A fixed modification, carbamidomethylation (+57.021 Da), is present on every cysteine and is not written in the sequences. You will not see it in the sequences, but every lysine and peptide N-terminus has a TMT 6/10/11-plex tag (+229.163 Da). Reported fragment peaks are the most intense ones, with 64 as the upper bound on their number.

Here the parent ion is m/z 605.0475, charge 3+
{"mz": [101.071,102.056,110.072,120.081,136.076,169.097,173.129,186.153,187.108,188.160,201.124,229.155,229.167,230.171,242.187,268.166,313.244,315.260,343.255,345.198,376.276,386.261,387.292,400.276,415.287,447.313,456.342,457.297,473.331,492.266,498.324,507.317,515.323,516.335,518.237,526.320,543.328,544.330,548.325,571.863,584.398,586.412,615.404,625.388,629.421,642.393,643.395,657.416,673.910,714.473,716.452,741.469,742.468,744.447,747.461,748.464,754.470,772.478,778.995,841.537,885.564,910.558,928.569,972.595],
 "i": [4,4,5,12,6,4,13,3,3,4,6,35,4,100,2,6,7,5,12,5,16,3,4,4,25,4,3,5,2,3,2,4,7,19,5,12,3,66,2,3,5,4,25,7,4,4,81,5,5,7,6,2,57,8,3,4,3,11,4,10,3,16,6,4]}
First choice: LGGSVVVSLEGKPL - almost certain
Intensity explained: 77% | Bonds covered: 11 of 13 | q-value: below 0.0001 | Precursor neutral mass: 1812.121 Da
Interpreted peaks:
* 102.056 = immonium E
* 169.097 = int. SV-H2O
* 173.129 = int. SL-CO
* 187.108 = int. SV
* 201.124 = int. SL
* 229.155 = y2
* 230.171 = intact tag
* 315.260 = a1
* 343.255 = b1
* 387.292 = int. GK-CO
* 400.276 = b2
* 415.287 = int. GK
* 457.297 = b3
* 516.335 = a4
* 526.320 = b4-H2O
* 544.330 = b4
* 586.412 = y3
* 615.404 = a5
* 625.388 = b5-H2O
* 643.395 = b5
* 657.416 = int. LEGK
* 714.473 = a6
* 742.468 = b6
* 754.470 = y5-H2O
* 772.478 = y5
* 841.537 = b7
* 885.564 = y6
* 910.558 = b8-H2O
* 928.569 = b8
* 972.595 = y7

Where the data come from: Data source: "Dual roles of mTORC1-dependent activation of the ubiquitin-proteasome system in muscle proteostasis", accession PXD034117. The sample material stems from Mus musculus. Sample conditions: material: skeletal muscle. The proteins had been digested by trypsin. The mass spectrometer used for acquisition was Q Exactive HF.